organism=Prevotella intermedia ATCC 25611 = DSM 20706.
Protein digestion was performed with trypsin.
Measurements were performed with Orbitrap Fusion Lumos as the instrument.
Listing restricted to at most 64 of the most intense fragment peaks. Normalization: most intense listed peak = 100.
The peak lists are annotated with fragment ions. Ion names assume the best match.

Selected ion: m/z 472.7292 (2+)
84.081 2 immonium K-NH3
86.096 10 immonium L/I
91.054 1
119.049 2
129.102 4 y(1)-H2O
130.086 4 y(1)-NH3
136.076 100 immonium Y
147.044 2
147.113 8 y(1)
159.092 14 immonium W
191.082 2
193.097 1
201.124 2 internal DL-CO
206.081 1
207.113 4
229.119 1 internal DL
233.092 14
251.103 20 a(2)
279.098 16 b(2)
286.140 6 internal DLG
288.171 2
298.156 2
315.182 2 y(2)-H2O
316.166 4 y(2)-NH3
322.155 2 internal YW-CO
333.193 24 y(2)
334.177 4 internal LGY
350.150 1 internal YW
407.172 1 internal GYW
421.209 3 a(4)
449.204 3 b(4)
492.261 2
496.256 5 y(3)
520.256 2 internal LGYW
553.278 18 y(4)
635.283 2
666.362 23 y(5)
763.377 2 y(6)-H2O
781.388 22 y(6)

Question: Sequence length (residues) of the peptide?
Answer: Length: 7 residues.

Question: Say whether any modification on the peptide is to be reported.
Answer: Modifications to report: none.

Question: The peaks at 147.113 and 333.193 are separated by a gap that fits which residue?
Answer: Gap of 186.080 observed, consistent with residue mass 186.079 for tryptophan (W).

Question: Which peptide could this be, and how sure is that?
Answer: YDLGYWK
Confidence: 0.99

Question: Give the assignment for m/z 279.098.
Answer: That's b(2) at m/z 279.098, in other words the first 2 residues (YD), charge 1+.